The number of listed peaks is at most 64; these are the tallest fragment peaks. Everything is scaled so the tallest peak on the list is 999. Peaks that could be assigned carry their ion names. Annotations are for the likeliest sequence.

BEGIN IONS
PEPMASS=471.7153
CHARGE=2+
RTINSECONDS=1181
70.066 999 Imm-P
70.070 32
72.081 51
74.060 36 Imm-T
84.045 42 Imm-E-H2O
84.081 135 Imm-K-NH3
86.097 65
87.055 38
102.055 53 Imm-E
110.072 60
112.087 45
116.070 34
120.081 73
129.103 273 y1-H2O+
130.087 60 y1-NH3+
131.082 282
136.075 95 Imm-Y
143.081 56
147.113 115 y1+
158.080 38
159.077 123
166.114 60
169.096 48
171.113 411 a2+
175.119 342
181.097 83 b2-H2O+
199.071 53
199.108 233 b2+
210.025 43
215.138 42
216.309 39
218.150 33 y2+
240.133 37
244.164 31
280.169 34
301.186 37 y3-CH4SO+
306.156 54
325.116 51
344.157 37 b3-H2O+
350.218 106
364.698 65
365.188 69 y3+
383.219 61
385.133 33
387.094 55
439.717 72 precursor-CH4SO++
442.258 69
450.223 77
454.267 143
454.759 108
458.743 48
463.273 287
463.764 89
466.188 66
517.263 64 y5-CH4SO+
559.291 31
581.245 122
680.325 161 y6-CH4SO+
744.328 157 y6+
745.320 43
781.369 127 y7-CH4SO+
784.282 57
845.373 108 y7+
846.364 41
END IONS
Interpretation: PTYSEM[+15.9949]AK
Est. probability: 99%
Runners-up: none
Formula: C40H63N9O15S | Precursor mass error: -0.4 ppm | Matched intensity: 51% | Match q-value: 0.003 | Protein: H15 domain-containing protein (Esi_0004_0149, D8LMF1) | Precursor neutral mass: 941.416 Da | Residues the ladder does not order: Y3-E5

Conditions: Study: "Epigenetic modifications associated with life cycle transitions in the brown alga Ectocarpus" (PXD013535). Organism(s): Ectocarpus siliculosus. Sample details: strain: Ec32; material: histones from isolated nuclei; extract: acid-extracted histones, SDS-PAGE gel band, protease digest. The proteins underwent trypsin digestion. Fragmentation: HCD; instrument: Q Exactive HF-X.